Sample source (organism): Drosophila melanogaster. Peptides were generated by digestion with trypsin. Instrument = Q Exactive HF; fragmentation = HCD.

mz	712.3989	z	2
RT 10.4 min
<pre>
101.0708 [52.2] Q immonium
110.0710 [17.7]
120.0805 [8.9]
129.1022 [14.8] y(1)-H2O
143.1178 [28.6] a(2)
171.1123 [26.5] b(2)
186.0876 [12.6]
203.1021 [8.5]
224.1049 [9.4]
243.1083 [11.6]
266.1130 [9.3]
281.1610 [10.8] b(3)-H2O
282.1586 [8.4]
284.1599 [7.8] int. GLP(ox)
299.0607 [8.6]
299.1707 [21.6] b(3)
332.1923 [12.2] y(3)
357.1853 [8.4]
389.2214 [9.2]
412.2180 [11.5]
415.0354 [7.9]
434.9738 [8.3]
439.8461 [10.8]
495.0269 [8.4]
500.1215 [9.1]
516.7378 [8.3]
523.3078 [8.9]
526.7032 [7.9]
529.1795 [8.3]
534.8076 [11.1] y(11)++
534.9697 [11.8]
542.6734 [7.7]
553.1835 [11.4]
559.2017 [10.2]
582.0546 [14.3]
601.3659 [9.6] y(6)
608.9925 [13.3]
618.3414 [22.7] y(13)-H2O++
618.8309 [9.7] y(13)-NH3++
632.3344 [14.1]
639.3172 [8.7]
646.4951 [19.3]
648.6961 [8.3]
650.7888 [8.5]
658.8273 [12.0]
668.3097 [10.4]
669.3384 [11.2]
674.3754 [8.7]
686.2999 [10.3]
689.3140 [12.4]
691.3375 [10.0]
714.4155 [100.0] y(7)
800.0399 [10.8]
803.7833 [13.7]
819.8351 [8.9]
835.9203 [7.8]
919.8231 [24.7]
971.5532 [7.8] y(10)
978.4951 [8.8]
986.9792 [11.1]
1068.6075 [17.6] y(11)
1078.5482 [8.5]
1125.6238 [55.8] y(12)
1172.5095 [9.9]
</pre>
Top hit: GLQGPSGLP(ox)GLVGQK
ID confidence: 90%
Mass error: +0.1 ppm
Intensity explained: 45%
Bonds covered: 7 of 14
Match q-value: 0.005
Precursor neutral mass: 1422.783 Da